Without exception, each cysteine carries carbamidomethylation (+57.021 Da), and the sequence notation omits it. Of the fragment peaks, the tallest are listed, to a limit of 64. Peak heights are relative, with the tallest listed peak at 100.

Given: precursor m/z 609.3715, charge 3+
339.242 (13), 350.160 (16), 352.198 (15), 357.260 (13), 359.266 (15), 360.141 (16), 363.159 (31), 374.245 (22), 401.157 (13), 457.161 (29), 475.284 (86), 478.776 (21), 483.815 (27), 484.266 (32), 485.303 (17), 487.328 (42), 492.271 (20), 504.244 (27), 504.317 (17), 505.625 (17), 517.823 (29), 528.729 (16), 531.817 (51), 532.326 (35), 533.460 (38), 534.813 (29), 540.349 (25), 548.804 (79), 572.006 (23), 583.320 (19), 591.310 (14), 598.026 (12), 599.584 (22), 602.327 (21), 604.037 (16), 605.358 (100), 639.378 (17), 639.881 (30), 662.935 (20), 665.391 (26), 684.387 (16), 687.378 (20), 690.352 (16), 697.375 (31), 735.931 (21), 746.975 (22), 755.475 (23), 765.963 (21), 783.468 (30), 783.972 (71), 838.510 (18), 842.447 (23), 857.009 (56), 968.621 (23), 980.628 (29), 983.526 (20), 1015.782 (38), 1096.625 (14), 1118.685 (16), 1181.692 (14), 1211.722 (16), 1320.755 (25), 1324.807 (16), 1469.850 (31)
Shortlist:
1. IFGGEIKTHILLFLPK (0.99)
Monoisotopic mass: 1825.0866 Da; Explained intensity: 29%; Backbone bonds with an ion: 9 of 15; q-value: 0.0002
Identified fragments:
y(4)	504.317
y(8)	980.628
y(14)++	783.468
y(15)++	857.009
b(5)	504.244
b(9)	983.526
b(9)++	492.271
b(10)	1096.625
b(10)++	548.804
b(11)++	605.358
b(13)	1469.850
internal THI	352.198
internal LLF	374.245
internal ILLF	487.328

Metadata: Species sampled: Ovis aries. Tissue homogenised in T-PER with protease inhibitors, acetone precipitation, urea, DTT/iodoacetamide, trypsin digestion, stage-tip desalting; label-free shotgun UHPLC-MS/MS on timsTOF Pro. Protease used: trypsin. Analysis was carried out on timsTOF Pro.